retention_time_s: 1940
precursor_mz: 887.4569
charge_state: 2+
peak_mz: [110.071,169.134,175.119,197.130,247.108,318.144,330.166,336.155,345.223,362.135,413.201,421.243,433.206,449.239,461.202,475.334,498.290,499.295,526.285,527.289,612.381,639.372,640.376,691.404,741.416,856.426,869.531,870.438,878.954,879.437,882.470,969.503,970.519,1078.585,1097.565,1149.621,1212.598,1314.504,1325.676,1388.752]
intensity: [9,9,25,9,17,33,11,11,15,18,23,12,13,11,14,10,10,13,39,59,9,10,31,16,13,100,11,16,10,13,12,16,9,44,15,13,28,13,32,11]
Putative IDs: {"YTAILN[Deamidated]QIPSHSSSVR": "very likely"}
PTMs: deamidation on N6
Calculated monoisotopic mass: 1772.9057 Da
Error: -3.6 ppm
Share of listed intensity explained: 41%
Cleavages seen: 7 of 15
Organism: Bos taurus
Order not fixed by the main ion series: Y1-A3, P9-V15
Annotation: y1 = 175.119 | y8 = 856.426 | y9 = 969.503 | y10 = 1097.565 | y11 = 1212.598 | y12 = 1325.676 | b3 = 336.155 | b4 = 449.239 | b2-H2O = 247.108 | b3-H2O = 318.144 | a4 = 421.243 | parent-NH3²⁺ = 878.954 | H immonium = 110.071

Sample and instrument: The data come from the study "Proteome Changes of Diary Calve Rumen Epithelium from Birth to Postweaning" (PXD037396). The sample was sourced from Bos taurus. The protein sample was treated with trypsin for digestion. The instrument was Q Exactive HF, and the fragmentation method was HCD.